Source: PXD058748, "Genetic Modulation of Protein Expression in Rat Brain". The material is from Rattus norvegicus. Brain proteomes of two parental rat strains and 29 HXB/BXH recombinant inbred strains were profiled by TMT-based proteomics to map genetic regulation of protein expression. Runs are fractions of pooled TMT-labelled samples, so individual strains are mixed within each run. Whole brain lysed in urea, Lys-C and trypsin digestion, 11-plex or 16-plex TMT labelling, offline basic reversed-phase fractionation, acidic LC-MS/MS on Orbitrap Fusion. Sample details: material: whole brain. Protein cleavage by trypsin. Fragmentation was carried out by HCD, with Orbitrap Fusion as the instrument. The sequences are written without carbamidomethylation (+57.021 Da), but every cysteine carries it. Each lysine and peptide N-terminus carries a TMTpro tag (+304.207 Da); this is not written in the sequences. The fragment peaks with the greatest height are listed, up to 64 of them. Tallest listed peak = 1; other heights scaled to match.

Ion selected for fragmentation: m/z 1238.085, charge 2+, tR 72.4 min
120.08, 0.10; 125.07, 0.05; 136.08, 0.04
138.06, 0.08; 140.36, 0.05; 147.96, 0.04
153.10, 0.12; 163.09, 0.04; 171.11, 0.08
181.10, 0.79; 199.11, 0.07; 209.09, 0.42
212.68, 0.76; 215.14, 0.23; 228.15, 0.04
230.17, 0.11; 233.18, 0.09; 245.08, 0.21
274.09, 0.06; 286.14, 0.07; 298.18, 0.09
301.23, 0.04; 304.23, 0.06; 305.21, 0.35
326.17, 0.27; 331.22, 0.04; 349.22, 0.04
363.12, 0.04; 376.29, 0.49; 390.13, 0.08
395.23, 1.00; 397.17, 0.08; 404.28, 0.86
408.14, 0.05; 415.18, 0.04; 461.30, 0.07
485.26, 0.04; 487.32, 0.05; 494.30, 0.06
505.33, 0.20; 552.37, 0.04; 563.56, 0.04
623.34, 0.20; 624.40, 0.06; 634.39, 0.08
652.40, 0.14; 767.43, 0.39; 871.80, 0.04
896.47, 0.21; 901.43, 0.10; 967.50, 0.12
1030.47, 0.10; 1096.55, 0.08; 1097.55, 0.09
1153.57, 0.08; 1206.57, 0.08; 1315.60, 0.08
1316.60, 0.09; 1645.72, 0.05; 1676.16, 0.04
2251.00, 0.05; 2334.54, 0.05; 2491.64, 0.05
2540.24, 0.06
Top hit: VTFDEAEGLDEYDEVPM[Oxidation]PV
Confidence: 90%
Chemical formula: C103[13C]7H164N20[15N]2O40S
Calculated monoisotopic mass: 2474.1371 Da
Bonds covered: 9 of 18
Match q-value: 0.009
Measured neutral mass: 2474.155 Da
Stretches of unproven order: L9-M17, P18-V19
Matched peaks:
ion	m/z
y(2)	215.14
b(1)	404.28
b(2)	505.33
b(3)	652.40
b(4)	767.43
b(5)	896.47
b(6)	967.50
b(7)	1096.55
b(8)	1153.57
y(3)-CH4SO	298.18
y(4)-CH4SO	395.23
y(5)-CH4SO	494.30
y(6)-CH4SO	623.34
y(8)-CH4SO	901.43
y(9)-CH4SO	1030.47
y(12)-CH4SO	1315.60
b(2)-H2O	487.32
b(3)-H2O	634.39
a(1)	376.29
a(3)	624.40
internal-GLD	286.14
internal-EVP	326.17
internal-DEY-H2O	390.13
internal-DEY	408.14
internal-EGLD	415.18
F immonium	120.08
Y immonium	136.08
whole tag	305.21
b(7) 13C	1097.55
y(12)-CH4SO 13C	1316.60